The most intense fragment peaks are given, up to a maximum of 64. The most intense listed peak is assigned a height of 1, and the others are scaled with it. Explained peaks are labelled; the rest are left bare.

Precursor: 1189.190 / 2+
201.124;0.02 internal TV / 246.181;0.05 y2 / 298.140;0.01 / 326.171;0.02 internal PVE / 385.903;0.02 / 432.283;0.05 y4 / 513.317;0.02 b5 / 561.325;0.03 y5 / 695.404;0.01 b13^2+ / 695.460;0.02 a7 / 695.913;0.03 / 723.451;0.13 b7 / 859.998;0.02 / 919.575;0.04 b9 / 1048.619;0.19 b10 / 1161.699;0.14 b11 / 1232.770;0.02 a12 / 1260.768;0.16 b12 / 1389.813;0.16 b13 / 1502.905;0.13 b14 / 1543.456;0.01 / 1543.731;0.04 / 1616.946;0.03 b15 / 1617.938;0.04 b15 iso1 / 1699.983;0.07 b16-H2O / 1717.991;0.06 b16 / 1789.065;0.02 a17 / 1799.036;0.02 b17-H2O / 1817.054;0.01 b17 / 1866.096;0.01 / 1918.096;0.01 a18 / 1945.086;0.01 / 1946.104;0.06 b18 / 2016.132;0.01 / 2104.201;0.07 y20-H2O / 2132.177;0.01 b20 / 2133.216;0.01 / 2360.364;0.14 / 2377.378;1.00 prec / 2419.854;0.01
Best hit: RVVASPLPVEIVELNTVESVVK 0.99
Modified residues: none
Bond coverage: 13 of 21
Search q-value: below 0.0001
Source protein: Carbamate kinase (yqeA, A0A0B7GV03)
Observed mass: 2376.365 Da
Order not fixed by the main ion series: R1-S5, P6-L7, P8-V9, S19-V20, V21-K22

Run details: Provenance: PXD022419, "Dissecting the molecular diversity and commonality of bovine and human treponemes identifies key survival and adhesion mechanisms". Sample details: organism: Treponema phagedenis; material: cell pellet. Digest: trypsin. Run on Q Exactive.